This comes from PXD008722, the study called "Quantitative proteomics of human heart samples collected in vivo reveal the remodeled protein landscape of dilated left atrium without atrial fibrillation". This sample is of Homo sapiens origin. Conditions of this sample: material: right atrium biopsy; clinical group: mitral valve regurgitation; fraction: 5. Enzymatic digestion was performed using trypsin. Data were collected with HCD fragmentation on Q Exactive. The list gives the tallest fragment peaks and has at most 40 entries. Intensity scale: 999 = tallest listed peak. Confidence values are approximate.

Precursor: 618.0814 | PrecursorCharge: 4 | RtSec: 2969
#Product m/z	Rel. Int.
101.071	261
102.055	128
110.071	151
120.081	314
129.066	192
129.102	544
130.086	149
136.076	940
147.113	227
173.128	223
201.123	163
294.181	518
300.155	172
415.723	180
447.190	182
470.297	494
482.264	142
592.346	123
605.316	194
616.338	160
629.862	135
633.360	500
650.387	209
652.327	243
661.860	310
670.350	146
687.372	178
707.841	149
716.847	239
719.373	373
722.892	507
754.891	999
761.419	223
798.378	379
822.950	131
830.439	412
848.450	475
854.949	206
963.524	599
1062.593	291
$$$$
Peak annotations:
101.071  Q immonium
102.055  E immonium
120.081  F immonium
129.066  GA internal
129.102  y1-H2O
130.086  y1-NH3
136.076  Y immonium
147.113  y1
173.128  SI-CO internal
201.123  SI internal
294.181  y2
300.155  IAD internal
415.723  b7-H2O++
447.190  ADLM(+15.99) internal
470.297  b4
482.264  y9++
592.346  y5
605.316  y11++
616.338  b5-NH3
629.862  y12-CH4SO++
633.360  b5
661.860  y12++
687.372  y13-CH4SO++
719.373  y13++
722.892  y14-CH4SO++
754.891  y14++
761.419  b6
822.950  y16-CH4SO++
830.439  b7-H2O
848.450  b7
854.949  y16++
963.524  y9
1062.593  y10
Best match: KLEVYQSIADLM(+15.99)VGAKDQAVFK
Conf.: 99%
Next best: n/a
Theoretical neutral mass: 2468.2985 Da; Explained intensity: 88%; Backbone bonds with an ion: 13 of 21; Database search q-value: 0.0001; Organism: Homo sapiens; Observed mass: 2468.296 Da; Order not fixed by the main ion series: K1-V4, G14-D17, Q18-V20